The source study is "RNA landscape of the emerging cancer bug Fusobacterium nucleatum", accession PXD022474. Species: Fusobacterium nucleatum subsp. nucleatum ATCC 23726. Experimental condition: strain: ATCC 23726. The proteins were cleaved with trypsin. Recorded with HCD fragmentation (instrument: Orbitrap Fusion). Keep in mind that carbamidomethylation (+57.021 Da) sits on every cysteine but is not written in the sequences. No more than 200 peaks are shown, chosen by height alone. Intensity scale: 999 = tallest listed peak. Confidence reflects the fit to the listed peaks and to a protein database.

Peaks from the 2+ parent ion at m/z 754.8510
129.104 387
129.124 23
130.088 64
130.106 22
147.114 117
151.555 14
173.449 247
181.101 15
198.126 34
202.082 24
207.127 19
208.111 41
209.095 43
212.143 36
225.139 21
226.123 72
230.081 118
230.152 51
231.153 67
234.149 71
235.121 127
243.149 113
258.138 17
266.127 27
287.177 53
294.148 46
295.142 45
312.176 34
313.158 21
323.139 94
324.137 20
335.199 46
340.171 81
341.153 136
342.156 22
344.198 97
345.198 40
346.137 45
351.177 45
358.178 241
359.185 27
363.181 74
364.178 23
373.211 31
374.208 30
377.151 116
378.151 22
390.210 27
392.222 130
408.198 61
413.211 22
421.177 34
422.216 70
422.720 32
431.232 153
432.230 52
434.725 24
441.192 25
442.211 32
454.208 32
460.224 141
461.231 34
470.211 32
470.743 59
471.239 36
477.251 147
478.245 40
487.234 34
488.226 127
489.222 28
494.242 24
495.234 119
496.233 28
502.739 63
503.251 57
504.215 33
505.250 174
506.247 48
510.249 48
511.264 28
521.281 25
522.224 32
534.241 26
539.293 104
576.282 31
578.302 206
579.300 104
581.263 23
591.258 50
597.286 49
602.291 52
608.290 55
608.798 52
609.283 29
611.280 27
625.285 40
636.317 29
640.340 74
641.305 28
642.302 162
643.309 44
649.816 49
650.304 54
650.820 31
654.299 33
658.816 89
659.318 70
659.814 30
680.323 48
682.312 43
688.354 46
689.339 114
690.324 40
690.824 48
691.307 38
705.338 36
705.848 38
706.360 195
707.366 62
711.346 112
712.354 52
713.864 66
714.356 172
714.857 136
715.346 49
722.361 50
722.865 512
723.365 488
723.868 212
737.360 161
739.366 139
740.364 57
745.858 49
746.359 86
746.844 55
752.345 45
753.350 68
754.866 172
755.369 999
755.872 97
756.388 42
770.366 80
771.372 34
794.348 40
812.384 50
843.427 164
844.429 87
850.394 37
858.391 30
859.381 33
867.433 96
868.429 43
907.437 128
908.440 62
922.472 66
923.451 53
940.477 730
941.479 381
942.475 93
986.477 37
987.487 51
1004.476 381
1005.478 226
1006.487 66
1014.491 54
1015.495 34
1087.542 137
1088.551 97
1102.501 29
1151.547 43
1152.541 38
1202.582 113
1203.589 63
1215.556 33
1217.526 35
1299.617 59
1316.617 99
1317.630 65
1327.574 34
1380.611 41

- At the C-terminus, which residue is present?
  K = lysine.

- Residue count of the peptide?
  13 amino acid residues.

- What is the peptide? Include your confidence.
  KNDFPHQFSGGM[Oxidation]K, probability 99%

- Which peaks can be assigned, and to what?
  [(129.104, "y1-18"), (130.088, "y1-17"), (130.106, "y1-18 isotope"), (147.114, "y1"), (225.139, "b2-18"), (226.123, "b2-17"), (230.152, "y2-64"), (243.149, "b2"), (287.177, "y3-64"), (294.148, "y2"), (340.171, "b3-18"), (341.153, "b3-17"), (342.156, "b3-17 isotope"), (344.198, "y4-64"), (345.198, "y4-64 isotope"), (351.177, "y3"), (358.178, "b3"), (359.185, "b3 isotope"), (363.181, "internal-PHQ"), (377.151, "internal-NDF"), (378.151, "internal-NDF isotope"), (408.198, "y4"), (422.216, "y8-64^2"), (422.720, "y8-64^2 isotope"), (431.232, "y5-64"), (454.208, "y8^2"), (470.743, "y9-64^2"), (477.251, "a4"), (487.234, "b4-18"), (488.226, "b4-17"), (495.234, "y5"), (496.233, "y5 isotope"), (502.739, "y9^2"), (505.250, "b4"), (576.282, "y10^2"), (578.302, "y6-64"), (579.300, "y6-64 isotope"), (597.286, "internal-PHQFS"), (602.291, "b5"), (608.290, "b11^2"), (625.285, "y6-17"), (642.302, "y6"), (643.309, "y6 isotope"), (658.816, "y12-64^2"), (659.318, "y12-64^2 isotope"), (659.814, "y12-64^2 2nd isotope"), (682.312, "y12-17^2"), (690.824, "y12^2"), (706.360, "y7-64"), (707.366, "y7-64 isotope"), (722.865, "prec-64^2"), (723.365, "prec-64^2 isotope"), (723.868, "prec-64^2 2nd isotope"), (739.366, "b6"), (740.364, "b6 isotope"), (745.858, "prec-18^2"), (746.359, "prec-17^2"), (752.345, "y7-18"), (754.866, "prec^2"), (770.366, "y7"), (771.372, "y7 isotope"), (843.427, "y8-64"), (844.429, "y8-64 isotope"), (850.394, "b7-17"), (867.433, "b7"), (868.429, "b7 isotope"), (907.437, "y8"), (908.440, "y8 isotope"), (940.477, "y9-64"), (941.479, "y9-64 isotope"), (942.475, "y9-64 2nd isotope"), (986.477, "y9-18"), (1004.476, "y9"), (1005.478, "y9 isotope"), (1006.487, "y9 2nd isotope"), (1014.491, "b8"), (1015.495, "b8 isotope"), (1087.542, "y10-64"), (1088.551, "y10-64 isotope"), (1151.547, "y10"), (1152.541, "y10 isotope"), (1202.582, "y11-64"), (1203.589, "y11-64 isotope"), (1215.556, "b11"), (1316.617, "y12-64"), (1317.630, "y12-64 isotope"), (1380.611, "y12")]

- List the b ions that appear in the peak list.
  b2, b3, b4, b5, b6, b7, b8 and b11.